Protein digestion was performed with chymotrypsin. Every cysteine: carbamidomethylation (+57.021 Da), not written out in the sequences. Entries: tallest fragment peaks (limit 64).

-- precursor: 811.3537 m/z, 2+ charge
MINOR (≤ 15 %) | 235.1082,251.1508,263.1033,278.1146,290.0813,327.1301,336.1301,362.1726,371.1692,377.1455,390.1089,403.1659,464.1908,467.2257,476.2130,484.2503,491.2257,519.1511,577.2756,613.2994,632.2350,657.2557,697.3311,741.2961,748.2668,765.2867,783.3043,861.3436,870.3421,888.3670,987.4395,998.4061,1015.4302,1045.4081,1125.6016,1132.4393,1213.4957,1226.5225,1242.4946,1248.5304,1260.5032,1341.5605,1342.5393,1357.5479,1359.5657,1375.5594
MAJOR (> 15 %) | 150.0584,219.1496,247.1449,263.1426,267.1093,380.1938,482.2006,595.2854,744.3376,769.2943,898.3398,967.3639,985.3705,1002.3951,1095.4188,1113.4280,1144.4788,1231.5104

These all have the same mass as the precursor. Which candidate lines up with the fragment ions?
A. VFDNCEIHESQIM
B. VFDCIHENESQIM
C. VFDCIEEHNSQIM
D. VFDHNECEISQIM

Answer: A
Ion matches (b and y): 12 for A, 10 for B, 9 for C and 8 for D.

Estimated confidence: 99%
Labelled peaks:
ion	m/z
a2	219.15
b2	247.14
int(HE)	267.11
y6	744.34
int(HESQ)	482.20
y1	150.06
b10	1231.51
b9	1144.48
int(EIH)	380.19
y2	263.14
int(FD)	263.10
b8	1015.43
b10-H2O	1213.50
y11	1375.56
b11-H2O	1341.56
int(DNCE)	519.15
b11	1359.57
b3	362.17
b4	476.21
b8-NH3	998.41
b6-NH3	748.27
int(CE)	290.08
int(DNC)	390.11
int(FD-CO)	235.11
int(IH)	251.15
y11-H2O	1357.55
b7-NH3	861.34
b11-NH3	1342.54
int(FDN)	377.15
a8	987.44
b6	765.29
int(IHES)	467.23
int(CEI)	403.17